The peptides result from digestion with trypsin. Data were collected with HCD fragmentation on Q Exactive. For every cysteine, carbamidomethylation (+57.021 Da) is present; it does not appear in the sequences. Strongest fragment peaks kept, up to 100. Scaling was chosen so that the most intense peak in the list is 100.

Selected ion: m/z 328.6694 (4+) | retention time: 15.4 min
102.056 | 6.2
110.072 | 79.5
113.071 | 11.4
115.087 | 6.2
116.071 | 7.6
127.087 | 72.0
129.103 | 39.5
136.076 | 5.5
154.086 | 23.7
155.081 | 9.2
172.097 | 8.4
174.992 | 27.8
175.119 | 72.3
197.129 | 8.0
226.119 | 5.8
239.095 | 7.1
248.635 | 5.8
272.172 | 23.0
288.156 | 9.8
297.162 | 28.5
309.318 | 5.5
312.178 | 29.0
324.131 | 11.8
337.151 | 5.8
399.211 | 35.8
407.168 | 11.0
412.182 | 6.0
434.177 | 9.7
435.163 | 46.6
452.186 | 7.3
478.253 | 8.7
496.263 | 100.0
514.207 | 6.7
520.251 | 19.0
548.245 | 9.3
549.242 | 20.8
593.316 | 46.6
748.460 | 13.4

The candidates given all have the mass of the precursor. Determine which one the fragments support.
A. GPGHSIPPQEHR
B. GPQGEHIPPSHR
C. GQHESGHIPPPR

Choice B, GPQGEHIPPSHR. Compare the matched b and y ions: 3 for A, 8 for B and 3 for C.

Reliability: 99%
Peak annotations: 102.056 is imm(E), 110.072 is imm(H), 127.087 is a2, 155.081 is b2, 175.119 is y1, 226.119 is internal PQ, 248.635 is y4++, 288.156 is y5-H2O++, 297.162 is y5++, 312.178 is y2, 324.131 is internal GEH, 399.211 is y3, 412.182 is internal PQGE, 452.186 is internal QGEH, 478.253 is y4-H2O, 496.263 is y4, 549.242 is internal PQGEH, 593.316 is y5